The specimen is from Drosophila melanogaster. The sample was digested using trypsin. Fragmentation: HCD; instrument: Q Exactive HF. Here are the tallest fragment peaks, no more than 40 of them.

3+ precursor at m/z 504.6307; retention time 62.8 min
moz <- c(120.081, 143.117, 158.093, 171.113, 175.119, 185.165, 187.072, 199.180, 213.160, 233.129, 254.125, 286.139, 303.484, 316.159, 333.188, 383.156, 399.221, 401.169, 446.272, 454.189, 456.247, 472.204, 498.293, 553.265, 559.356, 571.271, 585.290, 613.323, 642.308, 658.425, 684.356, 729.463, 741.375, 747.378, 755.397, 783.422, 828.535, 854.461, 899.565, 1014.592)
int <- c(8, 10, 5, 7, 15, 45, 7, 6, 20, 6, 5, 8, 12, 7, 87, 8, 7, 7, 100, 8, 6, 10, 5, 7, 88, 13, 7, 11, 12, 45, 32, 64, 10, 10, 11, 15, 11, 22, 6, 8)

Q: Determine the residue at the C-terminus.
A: That is arginine (R).

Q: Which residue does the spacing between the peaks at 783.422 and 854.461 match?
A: The gap amounts to 71.039; the matching residue is alanine (A) at residue mass 71.037.

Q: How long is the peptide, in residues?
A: The peptide is 15 residues long.

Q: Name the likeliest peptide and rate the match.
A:
1. VIEGVDAVAVILGTR [0.99]

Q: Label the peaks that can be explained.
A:
internal AV-CO 143.117
y1-NH3 158.093
internal AV 171.113
y1 175.119
a2 185.165
internal EG 187.072
b2 213.160
internal EGV 286.139
y3-NH3 316.159
y3 333.188
b4 399.221
internal EGVD 401.169
y4 446.272
b5 498.293
y5 559.356
b6 613.323
y6 658.425
b7 684.356
y7 729.463
b8 783.422
y8 828.535
b9 854.461
y9 899.565
y10 1014.592

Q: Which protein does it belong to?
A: RH49505p (CG9471, Q8SWZ8), residues 62 to 76 (shared; other genes: 1).

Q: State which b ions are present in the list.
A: b2, b4, b5, b6, b7, b8 and b9.

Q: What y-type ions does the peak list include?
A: y1, y3, y4, y5, y6, y7, y8, y9 and y10.

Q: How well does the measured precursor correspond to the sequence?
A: The expected m/z is 504.6312, making the error -1.1 ppm.